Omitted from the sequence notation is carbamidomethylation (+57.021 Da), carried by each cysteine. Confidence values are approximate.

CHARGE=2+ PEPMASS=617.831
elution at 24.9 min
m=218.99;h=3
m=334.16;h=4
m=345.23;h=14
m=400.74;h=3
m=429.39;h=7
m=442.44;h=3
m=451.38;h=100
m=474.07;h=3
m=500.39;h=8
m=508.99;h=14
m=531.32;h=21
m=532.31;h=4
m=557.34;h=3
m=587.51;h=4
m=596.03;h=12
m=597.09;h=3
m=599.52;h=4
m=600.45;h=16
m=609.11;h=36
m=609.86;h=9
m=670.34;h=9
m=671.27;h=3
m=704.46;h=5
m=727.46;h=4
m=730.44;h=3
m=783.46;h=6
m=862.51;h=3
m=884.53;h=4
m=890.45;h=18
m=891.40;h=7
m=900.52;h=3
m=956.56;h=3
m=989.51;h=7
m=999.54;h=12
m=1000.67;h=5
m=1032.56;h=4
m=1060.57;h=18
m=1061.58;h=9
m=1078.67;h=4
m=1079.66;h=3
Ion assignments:
* 345.23 = y3 +VAR
* 531.32 = y5 +GE
* 400.74 = y7 2+ +LR
* 451.38 = y8 2+ +T
* 508.99 = y9 2+ +D
* 218.99 = b2 +FA
* 334.16 = b3 +D
* 704.46 = b6 +TLR
* 890.45 = b8 +GE
* 989.51 = b9 +V
* 1060.57 = b10 +A
* 670.34 = y6-NH3
* 783.46 = y7-NH3
* 884.53 = y8-NH3
* 999.54 = y9-NH3
* 862.51 = a8
* 1032.56 = a10
* 609.11 = prec-H2O 2+
* 532.31 = y5 iso1
* 671.27 = y6-NH3 iso1
* 891.40 = b8 iso1
* 1000.67 = y9-NH3 iso1
* 1061.58 = b10 iso1
Interpretation: FADTLRGEVAR
Probability: 0.99
Modified residues: none
Calculated mass: 1233.6466 Da
Matched intensity: 77%
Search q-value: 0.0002
Protein: ESX-3 secretion system protein EccC3 (eccC3, P9WNA9)
Location: 544-554
Protein's organism: Mycobacterium tuberculosis
Order not shown by the fragments: F1-A2, L5-R6, G7-E8

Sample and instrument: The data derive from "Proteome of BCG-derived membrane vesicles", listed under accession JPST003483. The specimen is from Mycobacterium tuberculosis variant bovis BCG. The sample: strain: BCG; material: membrane vesicles; extract: SDS-PAGE in-gel tryptic digest. Enzyme used for proteolysis: trypsin. Run on LTQ Orbitrap Velos Pro. The fragment scans are low resolution (about ±0.5 m/z).